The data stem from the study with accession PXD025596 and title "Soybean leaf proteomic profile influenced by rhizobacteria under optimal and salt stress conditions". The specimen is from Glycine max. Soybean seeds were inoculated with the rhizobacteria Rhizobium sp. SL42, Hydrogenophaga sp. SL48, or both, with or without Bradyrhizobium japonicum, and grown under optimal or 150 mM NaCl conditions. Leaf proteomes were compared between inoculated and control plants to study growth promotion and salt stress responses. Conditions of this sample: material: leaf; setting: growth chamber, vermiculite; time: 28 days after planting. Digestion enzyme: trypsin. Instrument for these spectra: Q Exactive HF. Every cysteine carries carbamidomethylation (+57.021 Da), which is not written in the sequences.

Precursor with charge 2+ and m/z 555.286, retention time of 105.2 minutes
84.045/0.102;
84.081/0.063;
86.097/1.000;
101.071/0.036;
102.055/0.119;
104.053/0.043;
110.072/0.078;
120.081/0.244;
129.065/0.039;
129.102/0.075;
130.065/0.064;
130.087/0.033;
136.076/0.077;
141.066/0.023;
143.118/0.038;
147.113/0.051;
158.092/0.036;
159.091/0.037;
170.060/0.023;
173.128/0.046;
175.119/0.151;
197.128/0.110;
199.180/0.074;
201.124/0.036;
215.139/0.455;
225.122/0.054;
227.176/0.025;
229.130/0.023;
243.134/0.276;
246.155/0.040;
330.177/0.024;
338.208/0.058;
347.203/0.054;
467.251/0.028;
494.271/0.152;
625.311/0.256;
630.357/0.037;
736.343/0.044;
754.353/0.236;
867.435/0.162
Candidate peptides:
* ELLEMFTAR | 0.99
Elemental formula: C49H80N12O15S
Monoisotopic mass: 1108.5587 Da
Explained intensity: 81%
Measured neutral mass: 1108.557 Da
Matched peaks: immonium E-H2O 84.045; immonium L/I 86.097; a1 102.055; immonium M 104.053; immonium F 120.081; y1-NH3 158.092; y1 175.119; int LL-CO 199.180; a2 215.139; b2-H2O 225.122; int LL 227.176; y2-NH3 229.130; b2 243.134; y2 246.155; y3-NH3 330.177; b3-H2O 338.208; y3 347.203; b4-H2O 467.251; y4 494.271; y5 625.311; y6-H2O 736.343; y6 754.353; y7 867.435